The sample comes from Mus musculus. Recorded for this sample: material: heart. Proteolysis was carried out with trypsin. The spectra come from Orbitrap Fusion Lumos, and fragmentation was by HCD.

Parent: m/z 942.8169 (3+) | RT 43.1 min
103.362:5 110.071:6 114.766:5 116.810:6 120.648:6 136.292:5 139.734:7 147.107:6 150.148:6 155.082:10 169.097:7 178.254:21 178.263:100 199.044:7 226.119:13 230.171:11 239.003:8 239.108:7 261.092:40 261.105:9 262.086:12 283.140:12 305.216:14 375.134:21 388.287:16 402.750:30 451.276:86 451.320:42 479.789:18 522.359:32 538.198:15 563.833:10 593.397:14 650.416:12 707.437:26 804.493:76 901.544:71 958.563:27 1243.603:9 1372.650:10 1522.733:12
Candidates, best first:
* (+42.01)-AM(+15.99)NYSAK(+304.21)DEVDGGPAGPPGGAAK(+304.21) [confident]
Modifications: acetylation on the N-terminus, oxidation on M2, a TMTpro tag on K7 and a TMTpro tag on K23; Calculated mass: 2825.4151 Da; Precursor mass error: +4.9 ppm; From protein: Cell cycle control protein 50A (Tmem30a, Q8VEK0); Organism: Mus musculus; Residues whose order the peaks leave open: A1-M2, S5-D8, V10-G13, P14-A15
Peak assignments: 155.082 is internal GP; 169.097 is internal PA; 226.119 is internal GPA; 261.092 is b2; 262.086 is internal M(+15.99)N; 283.140 is internal GGPA; 305.216 is intact tag; 375.134 is b3; 402.750 is y6++; 451.276 is y7++; 451.320 is y1; 479.789 is y8++; 522.359 is y2; 538.198 is b4; 563.833 is y10++; 593.397 is y3; 650.416 is y4; 707.437 is y5; 804.493 is y6; 901.544 is y7; 958.563 is y8; 1243.603 is b8; 1372.650 is b9; 1522.733 is b11-CH4SO